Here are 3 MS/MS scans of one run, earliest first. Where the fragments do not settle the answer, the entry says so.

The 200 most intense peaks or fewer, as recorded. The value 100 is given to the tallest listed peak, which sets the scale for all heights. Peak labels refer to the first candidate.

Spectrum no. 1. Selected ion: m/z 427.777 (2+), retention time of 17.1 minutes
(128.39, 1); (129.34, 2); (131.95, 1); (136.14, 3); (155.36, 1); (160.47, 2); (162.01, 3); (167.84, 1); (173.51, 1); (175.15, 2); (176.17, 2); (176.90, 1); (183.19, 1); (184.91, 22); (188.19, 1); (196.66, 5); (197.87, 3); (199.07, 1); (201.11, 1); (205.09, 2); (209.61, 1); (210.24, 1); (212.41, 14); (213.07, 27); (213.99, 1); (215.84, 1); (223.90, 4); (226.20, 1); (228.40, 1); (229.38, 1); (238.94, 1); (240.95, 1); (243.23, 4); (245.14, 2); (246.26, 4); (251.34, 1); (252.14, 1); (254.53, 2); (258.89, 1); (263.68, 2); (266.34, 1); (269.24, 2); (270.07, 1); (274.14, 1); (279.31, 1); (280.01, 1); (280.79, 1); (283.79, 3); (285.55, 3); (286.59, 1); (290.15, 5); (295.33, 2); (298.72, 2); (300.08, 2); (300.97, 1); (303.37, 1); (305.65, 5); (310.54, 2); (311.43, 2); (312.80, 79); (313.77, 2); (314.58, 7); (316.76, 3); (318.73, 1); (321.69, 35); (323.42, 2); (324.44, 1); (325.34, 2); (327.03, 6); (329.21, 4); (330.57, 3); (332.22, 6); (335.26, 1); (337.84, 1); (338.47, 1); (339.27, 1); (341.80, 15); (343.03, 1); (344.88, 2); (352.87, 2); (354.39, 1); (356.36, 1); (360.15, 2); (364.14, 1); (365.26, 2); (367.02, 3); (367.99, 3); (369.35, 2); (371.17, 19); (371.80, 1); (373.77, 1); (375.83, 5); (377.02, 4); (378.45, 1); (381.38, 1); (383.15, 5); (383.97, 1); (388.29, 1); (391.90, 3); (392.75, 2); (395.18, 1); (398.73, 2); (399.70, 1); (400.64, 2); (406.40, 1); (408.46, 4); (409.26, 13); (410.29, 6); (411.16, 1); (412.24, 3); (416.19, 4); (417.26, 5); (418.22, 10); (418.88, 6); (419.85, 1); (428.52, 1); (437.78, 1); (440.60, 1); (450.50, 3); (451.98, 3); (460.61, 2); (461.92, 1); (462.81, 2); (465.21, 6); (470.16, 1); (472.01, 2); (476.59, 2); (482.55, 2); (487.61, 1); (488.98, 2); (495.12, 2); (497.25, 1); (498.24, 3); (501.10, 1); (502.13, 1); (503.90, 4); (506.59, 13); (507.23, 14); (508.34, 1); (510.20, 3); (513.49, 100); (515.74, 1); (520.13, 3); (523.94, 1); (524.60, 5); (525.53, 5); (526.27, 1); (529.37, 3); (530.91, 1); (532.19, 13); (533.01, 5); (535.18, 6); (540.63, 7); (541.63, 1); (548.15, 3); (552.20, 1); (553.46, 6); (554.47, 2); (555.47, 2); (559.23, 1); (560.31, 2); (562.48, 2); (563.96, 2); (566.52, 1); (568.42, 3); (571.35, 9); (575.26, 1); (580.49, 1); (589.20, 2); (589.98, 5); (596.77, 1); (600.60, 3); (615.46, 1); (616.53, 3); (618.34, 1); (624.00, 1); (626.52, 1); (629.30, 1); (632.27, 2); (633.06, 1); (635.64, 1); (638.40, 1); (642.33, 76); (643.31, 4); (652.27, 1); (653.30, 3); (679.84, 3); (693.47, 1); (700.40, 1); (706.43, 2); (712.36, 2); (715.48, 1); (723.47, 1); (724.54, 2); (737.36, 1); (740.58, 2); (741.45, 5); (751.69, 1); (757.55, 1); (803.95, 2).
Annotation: -
Call: no reliable match

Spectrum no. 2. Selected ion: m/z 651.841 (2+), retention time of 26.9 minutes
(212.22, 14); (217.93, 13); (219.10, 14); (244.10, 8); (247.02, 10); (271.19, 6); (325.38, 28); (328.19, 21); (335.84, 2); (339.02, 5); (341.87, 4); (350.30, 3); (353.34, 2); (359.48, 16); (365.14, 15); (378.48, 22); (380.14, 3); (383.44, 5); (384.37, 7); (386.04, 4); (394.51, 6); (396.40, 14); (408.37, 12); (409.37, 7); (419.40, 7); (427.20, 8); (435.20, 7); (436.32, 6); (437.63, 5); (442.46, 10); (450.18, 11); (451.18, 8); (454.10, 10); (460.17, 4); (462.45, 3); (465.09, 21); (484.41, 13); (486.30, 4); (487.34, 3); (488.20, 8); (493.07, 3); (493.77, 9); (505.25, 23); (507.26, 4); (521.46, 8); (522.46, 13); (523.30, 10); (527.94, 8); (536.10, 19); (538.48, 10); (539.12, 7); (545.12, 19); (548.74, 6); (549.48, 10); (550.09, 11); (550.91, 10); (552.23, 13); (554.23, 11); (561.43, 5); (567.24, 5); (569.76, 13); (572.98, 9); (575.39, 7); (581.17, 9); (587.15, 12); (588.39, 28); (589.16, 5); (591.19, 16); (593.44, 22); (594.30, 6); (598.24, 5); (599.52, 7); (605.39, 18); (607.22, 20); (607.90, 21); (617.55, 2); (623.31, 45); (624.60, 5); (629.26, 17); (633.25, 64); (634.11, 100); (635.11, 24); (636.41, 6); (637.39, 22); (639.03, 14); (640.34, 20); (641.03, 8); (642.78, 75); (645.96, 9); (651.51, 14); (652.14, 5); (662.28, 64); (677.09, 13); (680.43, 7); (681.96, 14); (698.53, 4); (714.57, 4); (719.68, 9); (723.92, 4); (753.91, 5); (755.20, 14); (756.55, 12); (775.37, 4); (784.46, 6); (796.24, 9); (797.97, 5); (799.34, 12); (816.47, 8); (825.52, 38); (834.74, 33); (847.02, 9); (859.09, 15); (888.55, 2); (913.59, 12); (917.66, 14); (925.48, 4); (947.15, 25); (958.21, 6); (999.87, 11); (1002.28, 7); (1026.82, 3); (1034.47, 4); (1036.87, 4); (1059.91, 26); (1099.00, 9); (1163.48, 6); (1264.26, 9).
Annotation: -
Call: no confident match

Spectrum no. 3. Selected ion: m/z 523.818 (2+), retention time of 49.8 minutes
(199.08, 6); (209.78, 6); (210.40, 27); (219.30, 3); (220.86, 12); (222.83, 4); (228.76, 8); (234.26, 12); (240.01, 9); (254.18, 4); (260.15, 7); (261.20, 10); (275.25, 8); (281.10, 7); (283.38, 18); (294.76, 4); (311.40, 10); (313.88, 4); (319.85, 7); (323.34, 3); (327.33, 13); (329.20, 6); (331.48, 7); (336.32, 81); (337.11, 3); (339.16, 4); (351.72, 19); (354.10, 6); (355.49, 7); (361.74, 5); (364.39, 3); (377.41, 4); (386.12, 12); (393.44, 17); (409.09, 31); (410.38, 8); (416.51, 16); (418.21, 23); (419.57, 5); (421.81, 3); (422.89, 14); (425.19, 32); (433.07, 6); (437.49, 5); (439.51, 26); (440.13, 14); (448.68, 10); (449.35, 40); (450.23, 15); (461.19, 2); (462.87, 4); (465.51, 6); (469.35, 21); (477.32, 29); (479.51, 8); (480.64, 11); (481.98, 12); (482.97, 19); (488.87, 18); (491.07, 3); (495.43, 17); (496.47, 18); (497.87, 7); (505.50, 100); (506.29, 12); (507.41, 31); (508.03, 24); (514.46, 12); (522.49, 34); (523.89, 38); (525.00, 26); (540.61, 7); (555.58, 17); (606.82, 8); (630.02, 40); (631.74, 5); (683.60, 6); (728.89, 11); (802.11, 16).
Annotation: -
Call: no reliable match

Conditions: Source organism: Trichococcus patagoniensis. Sample details: strain: DSM 18806T; material: cells; treatment: growth at 30 °C; extract: French press lysate, in-gel tryptic digest; fraction: gel slice c. Proteolysis was carried out with trypsin. The fragmentation method was CID, and the measurements were made on LTQ Orbitrap. Fragment masses are of low resolution, good to about 0.5 m/z.